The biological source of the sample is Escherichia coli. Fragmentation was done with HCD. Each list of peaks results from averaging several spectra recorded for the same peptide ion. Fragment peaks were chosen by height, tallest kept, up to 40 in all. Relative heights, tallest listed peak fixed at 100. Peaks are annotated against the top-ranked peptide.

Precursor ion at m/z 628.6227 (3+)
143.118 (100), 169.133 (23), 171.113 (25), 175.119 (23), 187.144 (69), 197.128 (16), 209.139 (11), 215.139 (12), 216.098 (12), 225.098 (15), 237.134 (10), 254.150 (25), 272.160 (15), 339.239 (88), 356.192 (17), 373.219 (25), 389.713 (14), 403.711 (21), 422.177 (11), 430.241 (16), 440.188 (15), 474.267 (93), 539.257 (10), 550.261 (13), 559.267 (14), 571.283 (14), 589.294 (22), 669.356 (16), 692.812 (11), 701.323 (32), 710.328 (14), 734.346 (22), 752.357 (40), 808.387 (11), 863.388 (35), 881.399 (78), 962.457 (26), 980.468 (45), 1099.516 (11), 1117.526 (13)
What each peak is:
* 143.118 = a2
* 171.113 = b2
* 175.119 = y1
* 187.144 = int. IT-CO
* 197.128 = int. IT-H2O
* 209.139 = int. HV-CO
* 215.139 = int. IT
* 225.098 = int. SH
* 237.134 = int. HV
* 254.150 = b3-H2O
* 272.160 = b3
* 356.192 = y3-NH3
* 373.219 = y3
* 403.711 = b8-H3PO4 2+
* 474.267 = y4
* 550.261 = y9-H2O 2+
* 559.267 = y9 2+
* 571.283 = y5-H2O
* 589.294 = y5
* 669.356 = b7-H3PO4
* 701.323 = y12-H3PO4 2+
* 734.346 = y6-H2O
* 752.357 = y6
* 808.387 = y14-H3PO4 2+
* 863.388 = y7-H2O
* 881.399 = y7
* 962.457 = y8-H2O
* 980.468 = y8
* 1099.516 = y9-H2O
* 1117.526 = y9
Rank 1: GITINT(ph)SHVEYDTPTR
Match confidence: tentative
Not ruled out: GITINTS(ph)HVEYDTPTR, speculative; GIT(ph)INTSHVEYDTPTR, speculative
Same sequence; the site is what is uncertain.